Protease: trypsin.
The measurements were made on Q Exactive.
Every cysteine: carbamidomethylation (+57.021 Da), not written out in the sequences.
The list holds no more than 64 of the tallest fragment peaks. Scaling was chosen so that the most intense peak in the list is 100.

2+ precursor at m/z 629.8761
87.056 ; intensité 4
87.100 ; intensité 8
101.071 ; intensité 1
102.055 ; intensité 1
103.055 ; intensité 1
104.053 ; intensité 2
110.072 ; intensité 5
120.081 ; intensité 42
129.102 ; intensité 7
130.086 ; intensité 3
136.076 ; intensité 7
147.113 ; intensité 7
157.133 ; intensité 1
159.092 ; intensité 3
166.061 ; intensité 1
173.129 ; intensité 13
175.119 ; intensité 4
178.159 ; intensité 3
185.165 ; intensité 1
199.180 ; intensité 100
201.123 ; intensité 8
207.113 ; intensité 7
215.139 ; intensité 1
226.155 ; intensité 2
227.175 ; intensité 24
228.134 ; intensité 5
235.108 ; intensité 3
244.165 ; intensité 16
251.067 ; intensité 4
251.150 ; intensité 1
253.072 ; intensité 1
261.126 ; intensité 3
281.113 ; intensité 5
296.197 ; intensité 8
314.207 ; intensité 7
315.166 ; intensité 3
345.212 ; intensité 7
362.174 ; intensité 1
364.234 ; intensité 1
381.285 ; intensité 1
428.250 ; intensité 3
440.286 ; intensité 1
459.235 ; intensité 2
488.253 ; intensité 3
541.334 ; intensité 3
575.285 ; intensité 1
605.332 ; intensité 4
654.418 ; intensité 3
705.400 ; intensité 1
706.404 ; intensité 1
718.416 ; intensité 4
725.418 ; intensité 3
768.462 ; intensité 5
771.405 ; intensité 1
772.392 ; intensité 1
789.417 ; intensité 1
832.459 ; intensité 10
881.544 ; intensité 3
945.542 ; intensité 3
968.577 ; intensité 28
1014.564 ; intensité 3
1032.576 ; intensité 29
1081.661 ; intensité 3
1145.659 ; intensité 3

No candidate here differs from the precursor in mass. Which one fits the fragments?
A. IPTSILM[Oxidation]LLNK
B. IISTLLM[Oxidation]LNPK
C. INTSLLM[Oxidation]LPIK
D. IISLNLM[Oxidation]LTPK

Answer: D, IISLNLM[Oxidation]LTPK. Ion types: b and y; matched: 2 for A, 7 for B, 4 for C and 13 for D.

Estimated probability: 0.99
What each peak is: 147.11 is y1; 244.17 is y2; 345.21 is y3; 605.33 is y5; 718.42 is y6; 832.46 is y7; 945.54 is y8; 1032.58 is y9; 1145.66 is y10; 227.18 is b2; 314.21 is b3; 541.33 is b5; 654.42 is b6; 129.10 is y1-H2O; 130.09 is y1-NH3; 226.16 is y2-H2O; 440.29 is y4-H2O; 768.46 is y7-CH4SO; 881.54 is y8-CH4SO; 968.58 is y9-CH4SO; 1014.56 is y9-H2O; 1081.66 is y10-CH4SO; 296.20 is b3-H2O; 199.18 is a2; 173.13 is int IS-CO; 201.12 is int IS; 215.14 is int LT; 228.13 is int LN; 261.13 is int LM[Oxidation]; 315.17 is int SLN; 362.17 is int M[Oxidation]LT; 428.25 is int ISLN; 488.25 is int LNLM[Oxidation]; 87.06 is imm N; 104.05 is imm M